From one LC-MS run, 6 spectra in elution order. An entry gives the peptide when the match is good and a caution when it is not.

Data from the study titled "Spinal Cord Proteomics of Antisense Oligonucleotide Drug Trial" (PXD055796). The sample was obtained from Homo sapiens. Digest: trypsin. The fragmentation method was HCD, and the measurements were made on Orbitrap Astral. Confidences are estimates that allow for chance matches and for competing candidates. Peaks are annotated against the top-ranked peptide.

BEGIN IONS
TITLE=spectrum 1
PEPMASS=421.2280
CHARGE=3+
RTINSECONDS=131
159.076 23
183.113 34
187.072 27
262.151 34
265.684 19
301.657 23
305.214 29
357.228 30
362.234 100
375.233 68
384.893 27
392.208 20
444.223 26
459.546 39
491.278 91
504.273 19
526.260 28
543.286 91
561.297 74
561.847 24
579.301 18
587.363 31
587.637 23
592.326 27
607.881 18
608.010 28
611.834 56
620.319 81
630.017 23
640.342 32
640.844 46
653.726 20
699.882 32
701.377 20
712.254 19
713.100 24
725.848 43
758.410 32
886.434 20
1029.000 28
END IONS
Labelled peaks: no assignments
Putative peptide: unassigned
Precursor neutral mass: 1260.662 Da

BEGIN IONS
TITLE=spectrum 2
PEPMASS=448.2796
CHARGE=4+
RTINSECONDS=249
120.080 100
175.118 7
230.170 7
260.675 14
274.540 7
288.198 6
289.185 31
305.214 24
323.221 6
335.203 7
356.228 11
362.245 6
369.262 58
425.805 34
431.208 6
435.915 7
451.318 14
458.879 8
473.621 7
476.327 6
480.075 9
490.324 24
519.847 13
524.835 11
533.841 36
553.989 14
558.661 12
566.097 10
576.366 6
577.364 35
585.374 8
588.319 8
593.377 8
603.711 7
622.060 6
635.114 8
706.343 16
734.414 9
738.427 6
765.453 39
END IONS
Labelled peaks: 451.318 is y1 +K[TMTpro], 260.675 is y2++ +S[Dehydrated], 577.364 is y3 +G, 289.185 is y3++, 369.262 is b1++ +[TMTpro]-K[TMTpro], 425.805 is b2++ +I, 490.324 is b3++ +E, 533.841 is b4++ +S, 524.835 is b4-H2O++, 120.080 is immonium F, 305.214 is intact tag
Putative peptide: [TMTpro]-K[TMTpro]IESFGS[Dehydrated]K[TMTpro] (90%)
Protein: Peptidyl-prolyl cis-trans isomerase F, mitochondrial (PPIF, P30405); Residues: 183-190; Precursor neutral mass: 1789.089 Da

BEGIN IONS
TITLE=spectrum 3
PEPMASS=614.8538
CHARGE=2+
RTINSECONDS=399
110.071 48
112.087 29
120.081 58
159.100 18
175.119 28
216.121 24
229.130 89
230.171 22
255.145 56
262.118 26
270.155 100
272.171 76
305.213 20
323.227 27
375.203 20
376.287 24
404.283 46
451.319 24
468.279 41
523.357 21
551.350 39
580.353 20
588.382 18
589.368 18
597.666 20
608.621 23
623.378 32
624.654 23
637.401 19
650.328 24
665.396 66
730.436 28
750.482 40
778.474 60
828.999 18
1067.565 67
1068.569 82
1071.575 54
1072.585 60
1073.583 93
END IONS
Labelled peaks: no assignments
Putative peptide: no reliable match
Precursor neutral mass: 1227.693 Da

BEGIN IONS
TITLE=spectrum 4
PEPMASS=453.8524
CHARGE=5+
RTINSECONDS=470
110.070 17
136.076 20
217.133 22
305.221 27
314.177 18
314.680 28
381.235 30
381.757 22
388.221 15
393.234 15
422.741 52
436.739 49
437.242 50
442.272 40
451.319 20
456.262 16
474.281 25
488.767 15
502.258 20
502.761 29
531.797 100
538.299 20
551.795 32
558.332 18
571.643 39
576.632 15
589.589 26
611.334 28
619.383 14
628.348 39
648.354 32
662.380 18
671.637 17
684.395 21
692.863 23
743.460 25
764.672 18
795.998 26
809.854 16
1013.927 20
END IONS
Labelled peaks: 451.319 is y1 +K[TMTpro], 474.281 is y6++, 531.797 is y7++ +N[Deamidated], 442.272 is b1 +[TMTpro]-H, 628.348 is b2 +W, 314.680 is b2++, 436.739 is b4++ +PF, 502.258 is b5++ +M, 551.795 is b6++ +V, 110.070 is immonium H, 437.242 is b4++ 13C, 502.761 is b5++ 13C
Putative peptide: [TMTpro]-HWPFMVVN[Deamidated]DAGRPK[TMTpro] with an M+2 precursor (90%)
Protein: Heat shock cognate 71 kDa protein (HSPA8, P11142); Residues: 89-102; Precursor neutral mass: 2264.226 Da (M+2 peak)

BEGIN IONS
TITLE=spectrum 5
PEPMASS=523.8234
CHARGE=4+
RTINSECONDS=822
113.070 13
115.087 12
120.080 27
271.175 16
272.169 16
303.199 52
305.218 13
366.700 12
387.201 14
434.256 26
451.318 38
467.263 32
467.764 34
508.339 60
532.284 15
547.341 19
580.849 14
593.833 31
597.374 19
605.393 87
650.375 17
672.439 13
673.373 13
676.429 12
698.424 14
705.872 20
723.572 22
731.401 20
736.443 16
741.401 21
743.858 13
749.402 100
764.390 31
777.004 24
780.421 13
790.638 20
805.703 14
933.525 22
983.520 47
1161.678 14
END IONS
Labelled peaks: 451.318 is y1 +K[TMTpro], 508.339 is y2 +G, 605.393 is y3 +P, 303.199 is y3++, 676.429 is y4 +A, 434.256 is b1 +[TMTpro]-E, 547.341 is b2 +L, 749.402 is b4 +SD, 933.525 is b6 +IA
Putative peptide: [TMTpro]-ELSDIALRIVAPGK[TMTpro] with an M+2 precursor (90%)
Protein: Fructose-bisphosphate aldolase C (ALDOC, P09972); Residues: 15-28; Precursor neutral mass: 2091.264 Da (M+2 peak)

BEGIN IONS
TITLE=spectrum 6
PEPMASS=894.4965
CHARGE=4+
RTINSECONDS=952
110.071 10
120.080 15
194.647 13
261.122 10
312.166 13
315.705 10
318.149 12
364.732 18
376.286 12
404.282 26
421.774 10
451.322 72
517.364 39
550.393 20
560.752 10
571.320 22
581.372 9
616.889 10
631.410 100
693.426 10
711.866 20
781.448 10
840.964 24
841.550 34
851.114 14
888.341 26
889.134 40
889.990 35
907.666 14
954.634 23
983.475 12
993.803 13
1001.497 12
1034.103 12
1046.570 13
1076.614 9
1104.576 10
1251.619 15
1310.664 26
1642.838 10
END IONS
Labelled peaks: 451.322 is y1 +K[TMTpro], 550.393 is y2 +V, 1642.838 is y12, 1310.664 is y21++, 404.282 is b1 +[TMTpro]-V, 517.364 is b2 +L, 631.410 is b3 +N, 841.550 is b5 +PL, 954.634 is b6 +L, 1046.570 is b16++, 376.286 is a1, 889.990 is precursor-NH3++++, 261.122 is int PY, 110.071 is immonium H, 120.080 is immonium F
Putative peptide: [TMTpro]-VLNPLLPYGPALIEHC[Carbamidomethyl]LLEN[Deamidated]GFSGNVK[TMTpro] with an M+1 precursor (70%); or [TMTpro]-VLNPLLPYGPALIEHC[Carbamidomethyl]LLENGFSGN[Deamidated]VK[TMTpro] with an M+1 precursor (20%)
Protein: Ribosome quality control complex subunit NEMF (NEMF, O60524); Residues: 186-212; Precursor neutral mass: 3573.957 Da (M+1 peak)